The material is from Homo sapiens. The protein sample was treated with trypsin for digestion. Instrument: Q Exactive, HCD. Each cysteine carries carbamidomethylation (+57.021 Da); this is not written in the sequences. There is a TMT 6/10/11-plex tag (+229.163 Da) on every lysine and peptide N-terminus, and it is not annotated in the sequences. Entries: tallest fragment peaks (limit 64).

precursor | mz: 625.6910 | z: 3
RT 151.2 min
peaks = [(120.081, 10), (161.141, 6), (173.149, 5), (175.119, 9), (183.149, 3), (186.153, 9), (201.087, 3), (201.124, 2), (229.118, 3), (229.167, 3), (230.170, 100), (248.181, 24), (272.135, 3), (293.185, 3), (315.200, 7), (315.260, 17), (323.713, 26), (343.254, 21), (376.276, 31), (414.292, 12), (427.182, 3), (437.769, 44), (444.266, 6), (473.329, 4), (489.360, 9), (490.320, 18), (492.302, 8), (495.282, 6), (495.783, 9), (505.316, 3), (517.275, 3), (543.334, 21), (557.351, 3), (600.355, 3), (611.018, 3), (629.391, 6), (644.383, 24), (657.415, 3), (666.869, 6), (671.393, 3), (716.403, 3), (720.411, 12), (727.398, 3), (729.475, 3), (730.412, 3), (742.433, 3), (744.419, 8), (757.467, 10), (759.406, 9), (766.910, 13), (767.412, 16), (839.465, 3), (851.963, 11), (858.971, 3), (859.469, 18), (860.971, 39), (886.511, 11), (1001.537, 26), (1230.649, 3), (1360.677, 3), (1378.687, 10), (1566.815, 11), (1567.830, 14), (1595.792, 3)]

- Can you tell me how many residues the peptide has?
  It contains 12 residues.

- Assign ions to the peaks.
  201.087 → int. AE
201.124 → int. DL-28
229.118 → int. DL
230.170 → whole tag
272.135 → int. DR
315.200 → y(3)-17^2
315.260 → a(1)
323.713 → y(3)^2
343.254 → b(1)
376.276 → y(1)
414.292 → b(2)
437.769 → y(5)^2
490.320 → y(2)
495.282 → y(6)^2
543.334 → b(3)
629.391 → y(3)-17
644.383 → b(4)
666.869 → y(9)^2
729.475 → a(5)
744.419 → y(4)-17
757.467 → b(5)
766.910 → y(11)^2
767.412 → y(11)^2 iso1
886.511 → b(6)
1001.537 → b(7)

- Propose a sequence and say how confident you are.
  IAETLEDLDRNK
Chance of being right: 99%